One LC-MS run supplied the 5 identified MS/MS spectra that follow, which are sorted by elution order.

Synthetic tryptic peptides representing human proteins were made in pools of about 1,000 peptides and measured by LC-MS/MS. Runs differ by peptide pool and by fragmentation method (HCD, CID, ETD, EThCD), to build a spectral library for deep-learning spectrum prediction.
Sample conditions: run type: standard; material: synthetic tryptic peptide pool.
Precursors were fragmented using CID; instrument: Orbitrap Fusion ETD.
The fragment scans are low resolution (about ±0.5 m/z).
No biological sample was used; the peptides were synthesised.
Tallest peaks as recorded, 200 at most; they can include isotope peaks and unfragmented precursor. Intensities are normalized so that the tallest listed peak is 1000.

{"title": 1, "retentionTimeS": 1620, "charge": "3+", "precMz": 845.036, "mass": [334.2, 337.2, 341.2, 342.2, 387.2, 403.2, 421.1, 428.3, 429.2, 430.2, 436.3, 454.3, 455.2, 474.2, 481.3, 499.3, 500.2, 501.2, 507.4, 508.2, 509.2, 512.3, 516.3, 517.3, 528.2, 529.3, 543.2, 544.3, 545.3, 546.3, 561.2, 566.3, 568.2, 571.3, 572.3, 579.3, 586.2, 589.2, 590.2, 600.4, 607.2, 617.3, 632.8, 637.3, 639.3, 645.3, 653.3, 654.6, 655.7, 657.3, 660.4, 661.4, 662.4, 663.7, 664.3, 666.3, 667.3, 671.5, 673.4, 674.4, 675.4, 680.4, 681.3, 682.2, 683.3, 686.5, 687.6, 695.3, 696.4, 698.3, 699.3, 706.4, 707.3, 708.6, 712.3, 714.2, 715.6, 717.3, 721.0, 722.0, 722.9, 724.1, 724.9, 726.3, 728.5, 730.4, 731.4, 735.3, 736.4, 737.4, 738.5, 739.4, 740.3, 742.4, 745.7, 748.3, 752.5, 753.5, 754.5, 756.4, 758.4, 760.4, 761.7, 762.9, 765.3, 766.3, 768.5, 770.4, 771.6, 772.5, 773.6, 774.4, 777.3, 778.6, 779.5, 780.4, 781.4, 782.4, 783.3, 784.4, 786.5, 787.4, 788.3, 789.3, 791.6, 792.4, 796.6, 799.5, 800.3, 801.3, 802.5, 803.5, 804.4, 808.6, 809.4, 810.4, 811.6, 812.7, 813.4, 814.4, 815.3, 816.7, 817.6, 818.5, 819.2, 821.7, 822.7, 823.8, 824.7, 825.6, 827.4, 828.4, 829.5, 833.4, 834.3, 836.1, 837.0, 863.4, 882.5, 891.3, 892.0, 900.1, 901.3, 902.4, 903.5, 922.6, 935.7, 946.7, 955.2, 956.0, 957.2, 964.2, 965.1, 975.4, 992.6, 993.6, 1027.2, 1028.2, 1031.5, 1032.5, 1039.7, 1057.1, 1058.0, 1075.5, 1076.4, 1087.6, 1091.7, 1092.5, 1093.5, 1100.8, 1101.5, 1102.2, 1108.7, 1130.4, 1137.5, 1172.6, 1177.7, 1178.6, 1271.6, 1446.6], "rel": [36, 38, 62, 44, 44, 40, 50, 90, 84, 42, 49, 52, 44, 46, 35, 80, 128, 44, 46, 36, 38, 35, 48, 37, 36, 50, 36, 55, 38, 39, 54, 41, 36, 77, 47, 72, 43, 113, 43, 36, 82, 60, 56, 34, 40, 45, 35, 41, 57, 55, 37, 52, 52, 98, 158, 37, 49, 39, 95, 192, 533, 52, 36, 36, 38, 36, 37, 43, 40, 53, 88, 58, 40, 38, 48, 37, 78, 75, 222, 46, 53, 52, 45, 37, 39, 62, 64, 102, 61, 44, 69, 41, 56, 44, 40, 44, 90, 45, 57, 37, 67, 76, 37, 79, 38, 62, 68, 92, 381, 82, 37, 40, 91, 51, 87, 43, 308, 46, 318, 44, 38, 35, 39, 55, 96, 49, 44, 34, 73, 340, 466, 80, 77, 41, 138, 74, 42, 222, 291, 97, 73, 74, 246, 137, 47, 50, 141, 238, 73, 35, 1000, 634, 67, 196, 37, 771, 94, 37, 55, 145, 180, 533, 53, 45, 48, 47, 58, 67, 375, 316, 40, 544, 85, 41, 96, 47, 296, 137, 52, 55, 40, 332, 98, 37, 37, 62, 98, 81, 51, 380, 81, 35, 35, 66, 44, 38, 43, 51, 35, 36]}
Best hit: ADM(ox)SWQQETNPVVETHDSEASR
Estimated confidence: 0.99
PTMs: oxidation on M3
Fragment ions: 334.2 b3+, 421.1 b4+, 589.2 b5-H2O+, 590.2 b5-H2O+ iso1, 607.2 b5+, 663.7 y12++, 664.3 y6+, 721.0 y13++, 735.3 b6+, 736.4 b6+ iso1, 771.6 y14++, 783.3 y20+++, 801.3 y7+, 836.1 y15++, 863.4 b7+, 900.1 y16++, 964.2 y17++, 1031.5 y9+, 1057.1 y18++, 1100.8 y19++ or b19++, 1130.4 y10+

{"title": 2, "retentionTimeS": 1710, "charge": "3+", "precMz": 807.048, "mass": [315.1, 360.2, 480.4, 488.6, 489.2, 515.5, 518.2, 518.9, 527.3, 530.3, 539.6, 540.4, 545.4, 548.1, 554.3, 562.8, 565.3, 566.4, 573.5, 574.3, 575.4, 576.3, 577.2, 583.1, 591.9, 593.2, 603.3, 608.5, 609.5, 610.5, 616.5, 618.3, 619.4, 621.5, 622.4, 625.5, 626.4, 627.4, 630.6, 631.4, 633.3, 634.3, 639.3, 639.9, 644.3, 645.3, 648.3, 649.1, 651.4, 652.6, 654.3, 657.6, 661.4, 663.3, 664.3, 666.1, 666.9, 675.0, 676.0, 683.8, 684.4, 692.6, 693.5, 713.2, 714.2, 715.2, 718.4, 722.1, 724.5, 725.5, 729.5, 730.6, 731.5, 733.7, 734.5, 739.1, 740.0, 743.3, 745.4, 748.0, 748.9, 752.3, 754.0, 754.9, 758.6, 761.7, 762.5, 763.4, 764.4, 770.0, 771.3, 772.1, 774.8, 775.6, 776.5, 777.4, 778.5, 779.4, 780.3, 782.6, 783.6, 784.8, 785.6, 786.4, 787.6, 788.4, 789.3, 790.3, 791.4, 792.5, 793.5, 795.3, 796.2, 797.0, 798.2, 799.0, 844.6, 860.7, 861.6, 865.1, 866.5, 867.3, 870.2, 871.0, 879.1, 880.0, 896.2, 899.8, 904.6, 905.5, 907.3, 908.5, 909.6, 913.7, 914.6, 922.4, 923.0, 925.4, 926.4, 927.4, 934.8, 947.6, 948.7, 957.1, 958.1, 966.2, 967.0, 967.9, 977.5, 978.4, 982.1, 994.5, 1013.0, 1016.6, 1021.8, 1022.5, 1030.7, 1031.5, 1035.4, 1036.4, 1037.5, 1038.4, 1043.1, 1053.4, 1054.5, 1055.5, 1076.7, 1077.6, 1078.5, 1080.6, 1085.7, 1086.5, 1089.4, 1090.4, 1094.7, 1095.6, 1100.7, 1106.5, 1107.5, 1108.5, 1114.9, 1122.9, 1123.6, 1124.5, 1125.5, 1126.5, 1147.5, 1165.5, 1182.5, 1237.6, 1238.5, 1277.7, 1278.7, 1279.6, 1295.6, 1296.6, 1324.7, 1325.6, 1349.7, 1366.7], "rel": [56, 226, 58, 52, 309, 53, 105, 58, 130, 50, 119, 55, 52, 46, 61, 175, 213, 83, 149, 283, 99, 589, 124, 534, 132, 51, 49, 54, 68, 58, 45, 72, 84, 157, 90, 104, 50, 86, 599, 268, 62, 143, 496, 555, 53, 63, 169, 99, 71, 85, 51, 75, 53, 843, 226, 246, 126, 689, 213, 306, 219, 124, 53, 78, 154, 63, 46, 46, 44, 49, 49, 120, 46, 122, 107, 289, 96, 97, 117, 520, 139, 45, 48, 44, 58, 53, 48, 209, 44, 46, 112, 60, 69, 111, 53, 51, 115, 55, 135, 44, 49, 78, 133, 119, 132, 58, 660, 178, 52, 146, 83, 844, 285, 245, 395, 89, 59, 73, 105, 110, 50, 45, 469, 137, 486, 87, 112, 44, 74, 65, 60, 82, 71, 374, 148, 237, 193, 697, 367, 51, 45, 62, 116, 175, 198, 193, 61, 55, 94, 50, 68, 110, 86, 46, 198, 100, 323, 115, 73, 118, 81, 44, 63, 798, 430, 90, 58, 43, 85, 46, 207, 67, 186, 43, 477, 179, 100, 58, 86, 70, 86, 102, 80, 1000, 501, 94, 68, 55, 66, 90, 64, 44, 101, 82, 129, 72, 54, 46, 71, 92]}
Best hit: QNTLGHNTQTSIAQDFSSEQGR
Estimated confidence: 0.99
PTMs: none
Fragment ions: 360.2 y3+, 489.2 y4+, 576.3 y5+, 577.2 y5+ iso1, 591.9 b11++, 619.4 y11++, 633.3 b6-H2O+, 639.3 b12-H2O++, 645.3 y6-H2O+, 648.3 b12++, 651.4 b6+, 663.3 y6+, 664.3 y6+ iso1, 683.8 b13++, 748.0 b14++, 866.5 b8+, 879.1 b16++, 922.4 b17++, 925.4 y8+, 926.4 y8+ iso1, 966.2 b18++, 977.5 b9-NH3+, 978.4 b9-NH3+ iso1, 994.5 b9+, 1030.7 b19++, 1035.4 y9-H2O+, 1036.4 y9-NH3+, 1037.5 y9-NH3+ iso1, 1053.4 y9+, 1054.5 y9+ iso1, 1078.5 b10-NH3+, 1094.7 b20++, 1106.5 y10-H2O+, 1107.5 y10-NH3+, 1108.5 y10-NH3+ iso1, 1124.5 y10+, 1125.5 y10+ iso1, 1182.5 b11+, 1237.6 y11+, 1238.5 y11+ iso1, 1295.6 b12+, 1296.6 b12+ iso1, 1324.7 y12+, 1325.6 y12+ iso1, 1366.7 b13+

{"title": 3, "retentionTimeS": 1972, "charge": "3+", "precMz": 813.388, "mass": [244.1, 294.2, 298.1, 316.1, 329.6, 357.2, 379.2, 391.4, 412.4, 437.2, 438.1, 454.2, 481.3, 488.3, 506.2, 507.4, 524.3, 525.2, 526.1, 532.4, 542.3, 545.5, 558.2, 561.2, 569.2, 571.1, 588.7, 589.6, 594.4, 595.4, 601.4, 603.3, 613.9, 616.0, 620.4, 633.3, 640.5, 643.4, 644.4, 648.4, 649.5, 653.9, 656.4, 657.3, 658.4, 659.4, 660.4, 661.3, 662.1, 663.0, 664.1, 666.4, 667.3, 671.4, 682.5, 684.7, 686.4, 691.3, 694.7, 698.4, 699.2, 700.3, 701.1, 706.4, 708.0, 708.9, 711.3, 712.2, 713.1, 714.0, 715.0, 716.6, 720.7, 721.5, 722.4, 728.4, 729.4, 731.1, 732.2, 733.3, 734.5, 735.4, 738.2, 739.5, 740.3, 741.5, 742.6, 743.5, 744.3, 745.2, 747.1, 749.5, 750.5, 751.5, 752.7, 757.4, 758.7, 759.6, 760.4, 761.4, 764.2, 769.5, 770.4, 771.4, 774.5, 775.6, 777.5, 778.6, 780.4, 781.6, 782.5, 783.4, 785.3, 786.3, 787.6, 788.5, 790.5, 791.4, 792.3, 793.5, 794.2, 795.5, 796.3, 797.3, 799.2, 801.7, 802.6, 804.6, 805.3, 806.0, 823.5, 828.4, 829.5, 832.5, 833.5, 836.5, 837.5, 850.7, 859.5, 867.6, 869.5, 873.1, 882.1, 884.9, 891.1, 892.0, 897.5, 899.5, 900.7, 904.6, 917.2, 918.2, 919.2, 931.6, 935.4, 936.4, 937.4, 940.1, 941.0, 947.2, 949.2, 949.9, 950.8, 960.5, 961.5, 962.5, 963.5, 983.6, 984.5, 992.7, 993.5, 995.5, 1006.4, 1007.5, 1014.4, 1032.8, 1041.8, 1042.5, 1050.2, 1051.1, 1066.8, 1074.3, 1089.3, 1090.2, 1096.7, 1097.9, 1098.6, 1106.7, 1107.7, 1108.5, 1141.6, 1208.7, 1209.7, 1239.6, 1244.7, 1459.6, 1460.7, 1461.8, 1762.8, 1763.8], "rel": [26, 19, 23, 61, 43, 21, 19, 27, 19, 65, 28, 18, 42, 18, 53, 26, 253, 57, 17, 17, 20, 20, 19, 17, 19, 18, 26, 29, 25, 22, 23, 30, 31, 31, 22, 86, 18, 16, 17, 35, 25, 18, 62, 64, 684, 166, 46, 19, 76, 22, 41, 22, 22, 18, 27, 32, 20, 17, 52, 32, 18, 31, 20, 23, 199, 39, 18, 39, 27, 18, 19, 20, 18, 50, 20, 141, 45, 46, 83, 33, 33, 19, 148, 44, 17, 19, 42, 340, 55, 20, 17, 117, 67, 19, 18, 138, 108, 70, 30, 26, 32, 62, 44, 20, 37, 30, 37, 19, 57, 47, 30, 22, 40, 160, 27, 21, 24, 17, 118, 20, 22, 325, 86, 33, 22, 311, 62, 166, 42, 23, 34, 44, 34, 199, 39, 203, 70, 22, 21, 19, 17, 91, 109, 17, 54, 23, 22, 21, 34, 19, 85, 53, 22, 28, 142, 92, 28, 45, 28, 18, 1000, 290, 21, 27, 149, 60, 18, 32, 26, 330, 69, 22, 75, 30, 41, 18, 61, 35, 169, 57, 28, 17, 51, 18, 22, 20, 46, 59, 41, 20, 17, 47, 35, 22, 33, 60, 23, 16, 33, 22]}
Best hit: EPLDSPQWATHSQGM(ox)VPGM(ox)LPK
Estimated confidence: 0.98
PTMs: oxidation on M15 and oxidation on M19
Fragment ions: 244.1 y2+, 357.2 y3+, 524.3 b5-H2O+, 525.2 b5-H2O+ iso1, 633.3 y17+++, 658.4 y6+, 659.4 y6+ iso1, 708.0 y13++, 732.2 y20-H2O+++, 738.2 y20+++, 743.5 y14++, 749.5 b7-H2O+, 750.5 b7-H2O+ iso1, 757.4 y7+, 832.5 b15-H2O++, 836.5 y15++, 882.1 b16-H2O++, 935.4 b8-H2O+, 936.4 b8-H2O+ iso1, 949.2 y17++, 961.5 y9+, 962.5 y9+ iso1, 992.7 y18++, 1050.2 y19++

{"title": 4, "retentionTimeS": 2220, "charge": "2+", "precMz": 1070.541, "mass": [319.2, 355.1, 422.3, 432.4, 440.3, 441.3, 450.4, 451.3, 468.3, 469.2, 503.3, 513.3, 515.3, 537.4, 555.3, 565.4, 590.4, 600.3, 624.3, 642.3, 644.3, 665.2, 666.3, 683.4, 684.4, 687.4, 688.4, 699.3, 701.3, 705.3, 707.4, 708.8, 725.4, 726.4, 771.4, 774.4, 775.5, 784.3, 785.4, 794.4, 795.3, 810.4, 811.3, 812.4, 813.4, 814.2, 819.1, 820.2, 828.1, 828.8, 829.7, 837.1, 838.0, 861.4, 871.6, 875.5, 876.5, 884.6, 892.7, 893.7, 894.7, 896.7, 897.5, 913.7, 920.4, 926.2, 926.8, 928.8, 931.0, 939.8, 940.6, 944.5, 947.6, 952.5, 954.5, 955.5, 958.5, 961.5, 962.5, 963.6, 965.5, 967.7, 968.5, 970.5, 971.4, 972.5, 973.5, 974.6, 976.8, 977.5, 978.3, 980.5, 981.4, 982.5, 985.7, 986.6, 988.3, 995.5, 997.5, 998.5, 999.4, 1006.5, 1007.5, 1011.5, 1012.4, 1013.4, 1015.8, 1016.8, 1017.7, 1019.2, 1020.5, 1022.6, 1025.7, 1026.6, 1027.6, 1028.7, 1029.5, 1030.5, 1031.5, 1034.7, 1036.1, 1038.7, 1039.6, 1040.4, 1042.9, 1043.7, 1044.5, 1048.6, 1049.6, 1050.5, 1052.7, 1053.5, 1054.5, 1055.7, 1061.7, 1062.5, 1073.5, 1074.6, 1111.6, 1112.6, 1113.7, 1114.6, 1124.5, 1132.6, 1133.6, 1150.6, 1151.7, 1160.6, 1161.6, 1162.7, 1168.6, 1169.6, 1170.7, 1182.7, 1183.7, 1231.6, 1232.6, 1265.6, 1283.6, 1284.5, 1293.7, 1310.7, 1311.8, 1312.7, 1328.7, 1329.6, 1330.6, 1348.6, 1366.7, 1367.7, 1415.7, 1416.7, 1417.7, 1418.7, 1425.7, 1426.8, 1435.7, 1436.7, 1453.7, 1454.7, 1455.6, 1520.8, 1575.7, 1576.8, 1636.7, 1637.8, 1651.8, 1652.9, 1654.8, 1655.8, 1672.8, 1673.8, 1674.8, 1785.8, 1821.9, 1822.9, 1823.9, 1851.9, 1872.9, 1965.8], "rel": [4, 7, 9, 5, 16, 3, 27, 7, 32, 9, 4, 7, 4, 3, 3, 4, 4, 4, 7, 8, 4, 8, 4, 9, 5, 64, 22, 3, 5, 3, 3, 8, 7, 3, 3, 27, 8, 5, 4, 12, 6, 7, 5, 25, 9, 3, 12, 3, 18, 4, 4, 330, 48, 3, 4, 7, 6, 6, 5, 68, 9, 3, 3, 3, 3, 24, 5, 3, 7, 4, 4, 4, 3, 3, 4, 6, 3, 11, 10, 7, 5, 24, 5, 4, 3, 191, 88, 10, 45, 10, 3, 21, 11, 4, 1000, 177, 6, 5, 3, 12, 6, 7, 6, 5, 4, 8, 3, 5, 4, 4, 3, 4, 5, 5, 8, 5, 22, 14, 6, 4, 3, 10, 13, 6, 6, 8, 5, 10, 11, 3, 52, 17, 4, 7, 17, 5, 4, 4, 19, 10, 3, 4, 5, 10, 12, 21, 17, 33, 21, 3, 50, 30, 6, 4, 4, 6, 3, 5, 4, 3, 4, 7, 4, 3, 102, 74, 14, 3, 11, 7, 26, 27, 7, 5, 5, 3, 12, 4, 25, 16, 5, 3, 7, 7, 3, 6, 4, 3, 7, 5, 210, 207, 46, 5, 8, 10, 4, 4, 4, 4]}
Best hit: GIPSLPC(cam)SPASTPTSPSALGSR
Estimated confidence: 0.90
PTMs: carbamidomethylation on C7
Fragment ions: 450.4 b5-H2O+, 451.3 b5-H2O+ iso1, 468.3 b5+, 469.2 b5+ iso1, 687.4 y7+, 688.4 y7+ iso1, 774.4 y8+, 775.5 y8+ iso1, 812.4 b8+, 813.4 b8+ iso1, 837.1 y17++, 893.7 y18++, 972.5 y10+, 973.5 y10+ iso1, 980.5 b10+, 981.4 b10+ iso1, 985.7 y20++, 1150.6 b12-H2O+, 1151.7 b12-H2O+ iso1, 1160.6 y12+, 1161.6 y12+ iso1, 1168.6 b12+, 1169.6 b12+ iso1, 1328.7 y14+, 1329.6 y14+ iso1, 1415.7 y15+, 1416.7 y15+ iso1, 1453.7 b15+, 1454.7 b15+ iso1, 1672.8 y17+, 1673.8 y17+ iso1

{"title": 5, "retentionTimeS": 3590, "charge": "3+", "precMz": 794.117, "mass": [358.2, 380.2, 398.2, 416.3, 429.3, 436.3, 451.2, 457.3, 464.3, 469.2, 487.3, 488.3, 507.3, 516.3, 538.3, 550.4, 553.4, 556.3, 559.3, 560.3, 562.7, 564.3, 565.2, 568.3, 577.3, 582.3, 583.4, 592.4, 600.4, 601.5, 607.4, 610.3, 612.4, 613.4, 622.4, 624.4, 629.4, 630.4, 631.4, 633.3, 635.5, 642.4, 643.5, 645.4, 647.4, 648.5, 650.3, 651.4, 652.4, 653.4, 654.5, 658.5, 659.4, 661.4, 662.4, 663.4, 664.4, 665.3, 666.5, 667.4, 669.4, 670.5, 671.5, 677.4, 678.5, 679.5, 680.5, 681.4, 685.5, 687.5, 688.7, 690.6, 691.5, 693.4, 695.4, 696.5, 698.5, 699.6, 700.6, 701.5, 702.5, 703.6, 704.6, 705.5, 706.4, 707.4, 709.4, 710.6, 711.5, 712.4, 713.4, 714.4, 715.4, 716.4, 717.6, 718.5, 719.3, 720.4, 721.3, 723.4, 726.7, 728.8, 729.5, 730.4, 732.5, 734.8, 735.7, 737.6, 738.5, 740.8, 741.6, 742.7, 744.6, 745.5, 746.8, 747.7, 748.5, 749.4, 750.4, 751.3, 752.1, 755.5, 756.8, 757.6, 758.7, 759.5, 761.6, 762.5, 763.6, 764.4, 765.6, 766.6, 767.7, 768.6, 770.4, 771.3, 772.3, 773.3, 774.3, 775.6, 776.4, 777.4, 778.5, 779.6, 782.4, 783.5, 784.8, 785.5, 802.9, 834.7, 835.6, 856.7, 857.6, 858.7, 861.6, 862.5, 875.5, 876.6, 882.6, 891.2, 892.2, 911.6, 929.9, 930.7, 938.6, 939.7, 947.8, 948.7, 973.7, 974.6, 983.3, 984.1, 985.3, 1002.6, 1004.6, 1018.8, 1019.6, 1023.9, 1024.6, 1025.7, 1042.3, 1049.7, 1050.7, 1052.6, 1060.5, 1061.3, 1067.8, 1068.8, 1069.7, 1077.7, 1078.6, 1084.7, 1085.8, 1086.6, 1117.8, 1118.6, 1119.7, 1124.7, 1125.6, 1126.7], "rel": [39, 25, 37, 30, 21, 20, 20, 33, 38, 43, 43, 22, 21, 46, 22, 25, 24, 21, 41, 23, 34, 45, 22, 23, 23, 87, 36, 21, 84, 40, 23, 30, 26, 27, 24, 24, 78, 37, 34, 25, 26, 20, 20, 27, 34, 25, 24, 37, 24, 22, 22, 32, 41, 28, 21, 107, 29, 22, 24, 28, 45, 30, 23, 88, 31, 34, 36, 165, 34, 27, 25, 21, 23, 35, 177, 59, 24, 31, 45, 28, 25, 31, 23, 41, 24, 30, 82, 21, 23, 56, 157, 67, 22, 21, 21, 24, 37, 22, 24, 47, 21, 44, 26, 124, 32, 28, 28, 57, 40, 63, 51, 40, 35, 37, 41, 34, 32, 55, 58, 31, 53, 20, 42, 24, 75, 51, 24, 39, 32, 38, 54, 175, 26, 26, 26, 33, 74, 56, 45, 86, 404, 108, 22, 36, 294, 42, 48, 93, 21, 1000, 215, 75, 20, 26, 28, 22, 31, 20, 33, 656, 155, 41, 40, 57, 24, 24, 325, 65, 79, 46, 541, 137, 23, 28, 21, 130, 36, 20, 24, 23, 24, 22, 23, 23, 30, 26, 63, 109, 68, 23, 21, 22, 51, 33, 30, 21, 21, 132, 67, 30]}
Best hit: AATTAALLSPFLVPM(ox)LLEQIHK
Estimated confidence: 0.90
PTMs: oxidation on M15
Fragment ions: 416.3 b5+, 582.3 b7-H2O+, 583.4 b7-H2O+ iso1, 600.4 b7+, 601.5 b7+ iso1, 677.4 b14++, 695.4 b8-H2O+, 696.5 b8-H2O+ iso1, 713.4 b8+, 714.4 b8+ iso1, 834.7 y14++, 891.2 y15++, 947.8 y16++, 983.3 y17++, 1018.8 y18++, 1124.7 y9+, 1125.6 y9+ iso1